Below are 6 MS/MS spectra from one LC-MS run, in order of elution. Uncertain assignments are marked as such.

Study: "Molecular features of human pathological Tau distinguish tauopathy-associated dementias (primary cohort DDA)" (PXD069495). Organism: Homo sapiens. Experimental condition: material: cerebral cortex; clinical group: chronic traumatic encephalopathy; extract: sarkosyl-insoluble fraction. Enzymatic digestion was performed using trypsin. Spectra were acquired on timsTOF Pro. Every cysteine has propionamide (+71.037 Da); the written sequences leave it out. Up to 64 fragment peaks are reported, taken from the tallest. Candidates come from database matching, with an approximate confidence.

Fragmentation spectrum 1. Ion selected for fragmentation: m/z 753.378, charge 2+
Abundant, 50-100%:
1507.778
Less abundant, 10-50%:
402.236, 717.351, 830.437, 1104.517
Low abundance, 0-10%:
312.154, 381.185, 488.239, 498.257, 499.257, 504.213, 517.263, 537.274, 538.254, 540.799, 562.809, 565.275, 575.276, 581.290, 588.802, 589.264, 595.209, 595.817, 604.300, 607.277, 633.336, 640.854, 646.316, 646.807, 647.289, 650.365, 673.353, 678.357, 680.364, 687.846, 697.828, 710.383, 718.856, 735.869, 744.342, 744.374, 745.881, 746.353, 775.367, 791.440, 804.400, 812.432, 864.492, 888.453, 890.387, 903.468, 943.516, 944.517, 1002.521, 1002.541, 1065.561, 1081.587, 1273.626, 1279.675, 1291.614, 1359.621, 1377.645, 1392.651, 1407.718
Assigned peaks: 312.154 is b3-H2O | 402.236 is y4 | 499.257 is y5-H2O | 504.213 is b4 | 517.263 is y5 | 588.802 is y10²⁺ | 646.316 is y11²⁺ | 673.353 is y6 | 744.374 is parent-H2O²⁺ | 804.400 is y7 | 903.468 is y8 | 1002.541 is y9 | 1104.517 is b9 | 1273.626 is y11-H2O | 1291.614 is y11 | 1359.621 is b12 | 1392.651 is y12
Sequences that fit:
1. LTDCVVMRDPASK - 0.99
Elemental formula: C62H108N18O21S2; Backbone bonds with an ion: 10 of 12; Precursor neutral mass: 1504.741 Da

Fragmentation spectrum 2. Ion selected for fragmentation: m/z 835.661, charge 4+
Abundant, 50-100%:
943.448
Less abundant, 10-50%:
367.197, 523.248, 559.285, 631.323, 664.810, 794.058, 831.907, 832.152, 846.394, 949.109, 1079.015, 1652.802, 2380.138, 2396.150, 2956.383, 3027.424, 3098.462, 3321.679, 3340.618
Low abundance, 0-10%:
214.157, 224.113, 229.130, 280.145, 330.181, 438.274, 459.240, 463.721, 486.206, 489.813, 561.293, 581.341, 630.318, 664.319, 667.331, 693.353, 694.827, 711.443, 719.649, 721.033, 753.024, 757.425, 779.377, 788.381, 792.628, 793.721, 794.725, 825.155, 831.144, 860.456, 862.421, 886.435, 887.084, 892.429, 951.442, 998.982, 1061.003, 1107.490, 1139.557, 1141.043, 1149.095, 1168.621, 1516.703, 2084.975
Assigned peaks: 214.157 is a2 | 229.130 is y2-NH3 | 280.145 is y5²⁺ | 367.197 is b4-NH3 | 559.285 is y5 | 630.318 is y6 | 711.443 is b7 | 846.394 is y8 | 943.448 is y9 | 1139.557 is b21-H2O²⁺ | 2380.138 is b22-NH3 | 2956.383 is y27 | 3027.424 is y28 | 3098.462 is y29
Sequences that fit:
1. QLAALTLEDEEEVKKEADPGETPSEAPSEAR - 0.90
Elemental formula: C140H227N37O57; Backbone bonds with an ion: 8 of 30; Precursor neutral mass: 3338.615 Da

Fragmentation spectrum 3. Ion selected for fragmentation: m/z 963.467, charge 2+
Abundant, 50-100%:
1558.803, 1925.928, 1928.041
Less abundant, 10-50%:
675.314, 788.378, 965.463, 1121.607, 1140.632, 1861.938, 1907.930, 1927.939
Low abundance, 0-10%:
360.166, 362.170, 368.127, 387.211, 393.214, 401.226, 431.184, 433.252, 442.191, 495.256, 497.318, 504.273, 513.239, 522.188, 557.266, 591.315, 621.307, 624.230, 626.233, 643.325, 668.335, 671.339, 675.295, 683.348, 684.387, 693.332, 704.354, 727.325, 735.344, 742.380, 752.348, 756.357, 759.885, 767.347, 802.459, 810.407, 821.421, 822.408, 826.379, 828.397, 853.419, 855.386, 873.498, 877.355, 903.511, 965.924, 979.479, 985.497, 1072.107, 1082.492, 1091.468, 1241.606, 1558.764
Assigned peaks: 368.127 is b3 | 684.387 is y5-NH3 | 802.459 is y6 | 821.421 is y14-CH4SO²⁺ | 853.419 is y14²⁺ | 903.511 is y7 | 1121.607 is y9 | 1558.803 is y13 | 1925.928 is parent
Sequences that fit:
1. YGM(+15.99)PPQDAFTTQWLVR - 0.90
Elemental formula: C88H128N22O25S; Backbone bonds with an ion: 5 of 15; Precursor neutral mass: 1924.919 Da

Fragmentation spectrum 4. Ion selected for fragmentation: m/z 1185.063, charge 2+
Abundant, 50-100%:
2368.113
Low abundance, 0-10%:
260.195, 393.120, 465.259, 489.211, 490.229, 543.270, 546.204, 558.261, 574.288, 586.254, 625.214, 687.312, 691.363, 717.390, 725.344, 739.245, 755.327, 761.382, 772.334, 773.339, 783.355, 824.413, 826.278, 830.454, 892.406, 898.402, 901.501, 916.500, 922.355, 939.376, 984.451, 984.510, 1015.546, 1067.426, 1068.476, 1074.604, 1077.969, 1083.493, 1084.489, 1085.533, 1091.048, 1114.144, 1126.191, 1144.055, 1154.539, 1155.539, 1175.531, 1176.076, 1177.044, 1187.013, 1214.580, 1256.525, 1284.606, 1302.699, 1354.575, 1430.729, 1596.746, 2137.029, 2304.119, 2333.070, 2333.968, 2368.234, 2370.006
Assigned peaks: 625.214 is b5 | 717.390 is y7 | 739.245 is b7 | 826.278 is b8 | 901.501 is y9 | 939.376 is b9 | 1015.546 is y10 | 1067.426 is b10 | 1176.076 is parent-H2O²⁺ | 1302.699 is y13 | 1354.575 is b13 | 2137.029 is y21
Sequences that fit:
1. TMM(+15.99)ACGGSIQTSVNALSADVLGR - 0.75
2. TM(+15.99)MACGGSIQTSVNALSADVLGR - 0.15
Precursor neutral mass: 2368.111 Da

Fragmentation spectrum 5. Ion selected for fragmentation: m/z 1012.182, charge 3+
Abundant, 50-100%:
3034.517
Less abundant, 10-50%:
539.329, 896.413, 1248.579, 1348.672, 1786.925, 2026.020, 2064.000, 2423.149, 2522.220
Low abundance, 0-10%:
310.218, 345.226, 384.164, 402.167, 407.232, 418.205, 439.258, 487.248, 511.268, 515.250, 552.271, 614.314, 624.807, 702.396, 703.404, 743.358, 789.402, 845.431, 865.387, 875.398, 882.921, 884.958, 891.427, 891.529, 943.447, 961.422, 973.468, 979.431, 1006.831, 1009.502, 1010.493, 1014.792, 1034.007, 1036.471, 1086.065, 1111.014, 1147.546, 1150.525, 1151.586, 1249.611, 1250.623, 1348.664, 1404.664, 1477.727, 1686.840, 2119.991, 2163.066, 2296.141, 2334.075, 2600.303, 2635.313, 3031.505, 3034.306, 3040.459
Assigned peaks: 439.258 is int. PIVE | 845.431 is y15²⁺ | 865.387 is b7 | 884.958 is y16-H2O²⁺ | 896.413 is y8 | 961.422 is b8-H2O | 979.431 is b8 | 1009.502 is y9 | 1036.471 is b9 | 1248.579 is b11 | 1348.672 is y12 | 1477.727 is y13 | 1686.840 is b15 | 1786.925 is y16 | 2026.020 is b18 | 2600.303 is y23 | 3034.517 is parent
Sequences that fit:
1. YASICQQNGIVPIVEPEILPDGDHDLK - 0.90
Elemental formula: C134H212N34O44S; Backbone bonds with an ion: 10 of 26; Precursor neutral mass: 3033.524 Da
Further peaks fit a co-eluting peptide: SGDAAIVEMVPGKPMCVESFSQYPPLGR (3+), giving 345.226 is y3 | 515.250 is b6 | 539.329 is y5 | 614.314 is b7 | 702.396 is y6 | 743.358 is b8 | 973.468 is b10 | 1151.586 is y10 | 2064.000 is y18 | 2119.991 is b20 | 2163.066 is y19 | 2423.149 is y21 | 2522.220 is y22 | 2635.313 is y23

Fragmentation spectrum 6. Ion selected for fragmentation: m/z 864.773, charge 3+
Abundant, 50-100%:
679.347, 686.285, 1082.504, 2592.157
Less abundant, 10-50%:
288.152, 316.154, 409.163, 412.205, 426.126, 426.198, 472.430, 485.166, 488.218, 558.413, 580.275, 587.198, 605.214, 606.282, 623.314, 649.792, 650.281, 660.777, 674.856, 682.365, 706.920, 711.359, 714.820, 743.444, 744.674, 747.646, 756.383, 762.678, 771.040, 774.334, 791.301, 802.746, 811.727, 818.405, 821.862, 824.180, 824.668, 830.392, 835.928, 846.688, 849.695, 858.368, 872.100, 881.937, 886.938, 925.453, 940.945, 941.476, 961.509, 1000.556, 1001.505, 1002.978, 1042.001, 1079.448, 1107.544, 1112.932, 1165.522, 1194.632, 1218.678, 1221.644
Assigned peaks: 674.856 is y11²⁺ | 711.359 is b7 | 756.383 is y12²⁺ | 925.453 is b9 | 941.476 is y16²⁺ | 1107.544 is y9
Sequences that fit:
1. VSPVNDVDVGVYQLM(+15.99)QSEQLLSR - 0.60
2. anything else - 0.40
Precursor neutral mass: 2591.297 Da